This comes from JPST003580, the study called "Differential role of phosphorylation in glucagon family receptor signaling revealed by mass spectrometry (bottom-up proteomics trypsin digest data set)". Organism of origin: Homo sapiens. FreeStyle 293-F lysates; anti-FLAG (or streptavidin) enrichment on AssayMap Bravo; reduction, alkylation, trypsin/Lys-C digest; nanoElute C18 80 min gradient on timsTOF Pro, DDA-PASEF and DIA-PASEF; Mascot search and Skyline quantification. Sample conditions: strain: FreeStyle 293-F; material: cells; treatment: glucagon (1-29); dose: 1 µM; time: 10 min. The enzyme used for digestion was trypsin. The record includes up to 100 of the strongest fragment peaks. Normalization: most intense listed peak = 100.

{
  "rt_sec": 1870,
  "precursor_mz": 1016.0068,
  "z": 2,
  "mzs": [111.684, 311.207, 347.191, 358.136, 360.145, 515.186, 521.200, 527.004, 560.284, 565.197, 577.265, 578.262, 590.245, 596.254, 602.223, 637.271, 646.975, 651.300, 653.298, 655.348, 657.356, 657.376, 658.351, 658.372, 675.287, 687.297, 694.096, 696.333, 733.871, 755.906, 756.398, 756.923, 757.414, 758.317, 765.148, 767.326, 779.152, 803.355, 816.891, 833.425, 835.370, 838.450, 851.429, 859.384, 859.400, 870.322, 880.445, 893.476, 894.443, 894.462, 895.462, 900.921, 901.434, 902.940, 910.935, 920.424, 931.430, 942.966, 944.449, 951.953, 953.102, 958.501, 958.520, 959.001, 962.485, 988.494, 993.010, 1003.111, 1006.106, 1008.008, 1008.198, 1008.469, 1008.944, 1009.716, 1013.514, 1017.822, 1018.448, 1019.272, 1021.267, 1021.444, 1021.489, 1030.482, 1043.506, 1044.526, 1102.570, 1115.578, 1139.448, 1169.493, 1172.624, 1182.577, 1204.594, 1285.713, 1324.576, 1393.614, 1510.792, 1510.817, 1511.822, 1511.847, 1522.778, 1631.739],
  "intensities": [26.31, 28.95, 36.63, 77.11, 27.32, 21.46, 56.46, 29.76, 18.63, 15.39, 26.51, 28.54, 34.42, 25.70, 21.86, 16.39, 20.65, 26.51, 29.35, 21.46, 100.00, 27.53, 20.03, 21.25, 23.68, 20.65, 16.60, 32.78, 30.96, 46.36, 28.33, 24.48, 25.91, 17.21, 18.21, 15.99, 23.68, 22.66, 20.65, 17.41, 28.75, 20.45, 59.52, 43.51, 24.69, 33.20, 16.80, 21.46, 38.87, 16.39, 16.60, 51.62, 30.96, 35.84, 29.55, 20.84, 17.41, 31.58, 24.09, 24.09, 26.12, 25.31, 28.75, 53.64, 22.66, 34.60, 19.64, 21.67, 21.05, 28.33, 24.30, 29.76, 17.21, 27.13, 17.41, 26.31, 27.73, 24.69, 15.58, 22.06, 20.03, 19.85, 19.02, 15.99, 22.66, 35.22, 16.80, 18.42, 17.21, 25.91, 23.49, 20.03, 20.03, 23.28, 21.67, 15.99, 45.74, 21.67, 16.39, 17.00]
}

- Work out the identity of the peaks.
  [(347.191, "y3"), (657.356, "y6"), (851.429, "y7"), (988.494, "y8"), (1172.624, "y10"), (1285.713, "y11"), (1510.817, "y14"), (755.906, "y14(2+)"), (894.462, "y16(2+)"), (958.501, "y17(2+)"), (358.136, "b3"), (521.200, "b4"), (859.400, "b8"), (1043.506, "b10"), (942.966, "b17(2+)"), (833.425, "y7-H2O"), (959.001, "y17(2+)+i")]

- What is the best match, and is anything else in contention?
  DQNYPGAIAIHH(+57.02)PNVAEK [highly likely]

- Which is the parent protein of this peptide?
  Protease 1 (P15636, Achromobacter lyticus), residues 343 to 360.

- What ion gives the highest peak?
  Peak at m/z 657.356, assigned y6: the last 6 residues (PNVAEK), charge 1+.

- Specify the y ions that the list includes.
  y3, y6, y7, y8, y10, y11, y14, y16 and y17.

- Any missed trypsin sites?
  No, none.